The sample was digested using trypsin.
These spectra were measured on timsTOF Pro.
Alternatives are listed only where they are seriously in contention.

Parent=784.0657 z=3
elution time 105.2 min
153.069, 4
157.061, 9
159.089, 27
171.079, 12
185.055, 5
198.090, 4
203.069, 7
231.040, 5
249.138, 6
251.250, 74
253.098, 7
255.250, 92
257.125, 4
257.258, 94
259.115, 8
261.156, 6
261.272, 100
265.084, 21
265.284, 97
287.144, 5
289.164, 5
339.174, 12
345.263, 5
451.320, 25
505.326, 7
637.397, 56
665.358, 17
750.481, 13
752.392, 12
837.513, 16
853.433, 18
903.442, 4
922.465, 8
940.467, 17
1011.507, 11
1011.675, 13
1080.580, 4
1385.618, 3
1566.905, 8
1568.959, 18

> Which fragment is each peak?
451.320 -> y(1), 637.397 -> y(2), 750.481 -> y(3), 837.513 -> y(4), 505.326 -> b(2), 665.358 -> b(3), 752.392 -> b(4), 853.433 -> b(5), 940.467 -> b(6), 1011.507 -> b(7), 1385.618 -> b(11), 922.465 -> b(6)-H2O, 159.089 -> imm W

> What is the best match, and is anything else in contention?
* [TMTpro]-SLC[Carbamidomethyl]STSAGSDDQSLWK[TMTpro]: 99%